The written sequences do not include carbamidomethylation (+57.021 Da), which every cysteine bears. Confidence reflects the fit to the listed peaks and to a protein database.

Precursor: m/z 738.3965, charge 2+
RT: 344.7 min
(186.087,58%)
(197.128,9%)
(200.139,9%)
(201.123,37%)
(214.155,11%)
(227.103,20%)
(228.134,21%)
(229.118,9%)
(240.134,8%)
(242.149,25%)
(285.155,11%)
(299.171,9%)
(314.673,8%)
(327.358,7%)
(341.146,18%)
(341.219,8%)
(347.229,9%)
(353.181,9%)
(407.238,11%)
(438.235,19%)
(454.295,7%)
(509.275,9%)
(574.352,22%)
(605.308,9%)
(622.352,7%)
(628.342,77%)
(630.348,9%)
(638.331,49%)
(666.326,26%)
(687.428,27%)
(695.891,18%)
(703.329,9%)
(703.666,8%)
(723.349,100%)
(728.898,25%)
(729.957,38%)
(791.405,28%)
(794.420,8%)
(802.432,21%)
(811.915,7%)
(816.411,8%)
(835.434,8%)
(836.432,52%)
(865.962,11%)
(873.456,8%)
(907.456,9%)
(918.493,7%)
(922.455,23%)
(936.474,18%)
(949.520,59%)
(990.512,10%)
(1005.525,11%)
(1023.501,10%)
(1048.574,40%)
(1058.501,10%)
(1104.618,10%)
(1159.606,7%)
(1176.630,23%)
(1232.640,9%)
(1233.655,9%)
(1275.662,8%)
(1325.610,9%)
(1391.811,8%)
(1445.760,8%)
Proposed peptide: GQIQVILGPMFSGK isolated at M+1 0.75; else GQIQ(deam)VILGPMFSGK 0.15
Protein: Thymidine kinase, cytosolic (TK1, P04183)
Protein's organism: Homo sapiens
Peak labels for the first candidate: {"186.087": "b2", "299.171": "b3", "341.219": "internal IQV", "438.235": "y4", "509.275": "b5-17", "622.352": "b6-17", "666.326": "y6", "723.349": "y7", "728.898": "parent-18(2+)", "836.432": "y8", "949.520": "y9", "1048.574": "y10", "1159.606": "y11-17"}

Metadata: Sampled organism(s): Homo sapiens. Conditions of this sample: material: cell lysate tryptic digest; method: 1D RP UHPLC-MS/MS, 600 min gradient. Digested with trypsin. The technique used to fragment the peptides was HCD.